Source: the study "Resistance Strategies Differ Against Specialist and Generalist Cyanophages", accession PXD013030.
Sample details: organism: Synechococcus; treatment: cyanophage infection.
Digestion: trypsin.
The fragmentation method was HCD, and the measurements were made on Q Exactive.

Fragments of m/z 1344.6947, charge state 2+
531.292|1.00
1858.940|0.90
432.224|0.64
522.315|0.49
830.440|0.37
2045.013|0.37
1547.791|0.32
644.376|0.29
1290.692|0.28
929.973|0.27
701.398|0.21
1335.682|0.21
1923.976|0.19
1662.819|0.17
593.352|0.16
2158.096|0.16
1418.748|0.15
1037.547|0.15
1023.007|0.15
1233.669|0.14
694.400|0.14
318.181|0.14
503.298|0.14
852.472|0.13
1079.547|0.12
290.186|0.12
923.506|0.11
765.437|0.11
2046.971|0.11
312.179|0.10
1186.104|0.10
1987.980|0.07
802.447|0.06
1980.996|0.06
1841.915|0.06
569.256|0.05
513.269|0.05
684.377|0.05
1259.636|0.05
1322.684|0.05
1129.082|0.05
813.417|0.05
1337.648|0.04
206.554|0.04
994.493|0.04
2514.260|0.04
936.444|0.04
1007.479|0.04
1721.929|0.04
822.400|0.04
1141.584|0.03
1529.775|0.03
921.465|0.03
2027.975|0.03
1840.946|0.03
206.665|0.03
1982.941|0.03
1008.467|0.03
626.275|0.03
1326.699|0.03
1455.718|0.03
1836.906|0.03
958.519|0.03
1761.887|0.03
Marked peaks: {"531.292": "b4", "1858.940": "y18", "432.224": "b3", "522.315": "y4", "830.440": "b7", "2045.013": "y20", "1547.791": "y15", "644.376": "b5", "1290.692": "y13", "929.973": "y18^2", "701.398": "b6", "1335.682": "p-H2O^2", "1662.819": "y16", "593.352": "y5", "2158.096": "y21", "1418.748": "y14", "1037.547": "y10", "1023.007": "y20^2", "1233.669": "y12", "694.400": "y6", "318.181": "b2", "503.298": "a4", "852.472": "y8", "1079.547": "y21^2", "290.186": "a2", "923.506": "y9", "765.437": "y7", "312.179": "y2", "1186.104": "y23^2", "1987.980": "y19", "802.447": "a7", "1841.915": "y18-NH3", "569.256": "internal-PVDEQ", "684.377": "b6-NH3", "1259.636": "y24^2", "1129.082": "y22^2", "813.417": "b7-NH3", "994.493": "y19^2", "2514.260": "b24", "1141.584": "b10", "1529.775": "y15-H2O", "921.465": "y18-NH3^2", "2027.975": "y20-NH3", "626.275": "internal-PVDEQG", "1455.718": "b13", "1836.906": "b17", "1761.887": "y17"}
Sequences that fit: {"(+57.02)-IFNVLGEPVDEQGPVNASATAPIHR": "90%"}
Mods: carbamidomethylation on the N-terminus
Molecular formula: C118H186N34O38
Share of listed intensity explained: 91%
Backbone bonds with an ion: 22 of 24
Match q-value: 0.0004
Measured neutral mass: 2687.375 Da